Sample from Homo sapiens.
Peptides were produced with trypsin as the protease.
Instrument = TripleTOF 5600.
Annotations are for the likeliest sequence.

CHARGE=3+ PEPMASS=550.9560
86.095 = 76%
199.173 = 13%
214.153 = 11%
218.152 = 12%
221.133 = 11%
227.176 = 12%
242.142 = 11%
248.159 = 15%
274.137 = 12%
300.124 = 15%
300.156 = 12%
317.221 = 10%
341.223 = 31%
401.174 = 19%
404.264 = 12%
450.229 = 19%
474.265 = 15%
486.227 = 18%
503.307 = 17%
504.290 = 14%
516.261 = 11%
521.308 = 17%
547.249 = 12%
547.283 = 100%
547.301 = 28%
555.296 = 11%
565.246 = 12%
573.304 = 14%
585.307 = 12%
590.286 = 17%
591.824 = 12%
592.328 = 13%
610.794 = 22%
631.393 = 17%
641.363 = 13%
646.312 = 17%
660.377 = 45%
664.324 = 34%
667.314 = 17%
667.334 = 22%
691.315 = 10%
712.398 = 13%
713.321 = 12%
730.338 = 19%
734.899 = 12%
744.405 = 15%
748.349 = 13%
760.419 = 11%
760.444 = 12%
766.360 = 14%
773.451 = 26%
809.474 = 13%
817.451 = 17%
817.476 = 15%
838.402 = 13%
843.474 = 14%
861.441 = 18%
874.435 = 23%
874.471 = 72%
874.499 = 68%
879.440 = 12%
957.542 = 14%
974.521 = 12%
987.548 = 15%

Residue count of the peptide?
15 residues.

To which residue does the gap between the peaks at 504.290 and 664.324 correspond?
Peak-to-peak difference 160.034; matches cysteine (C) with carbamidomethylation, residue mass 160.031.

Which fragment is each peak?
86.095 → imm. L/I
874.471 → y9
664.324 → b5
341.223 → b3
874.435 → b8-NH3
631.393 → y6
817.451 → y8
646.312 → b5-H2O
987.548 → y10
504.290 → b4
218.152 → y2
214.153 → a2
760.419 → y7
317.221 → y3

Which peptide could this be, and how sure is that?
1) QIVYC(cam)IGGENLSVAK (confidence 0.99)

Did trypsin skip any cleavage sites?
Zero.

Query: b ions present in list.
b3, b4 and b5.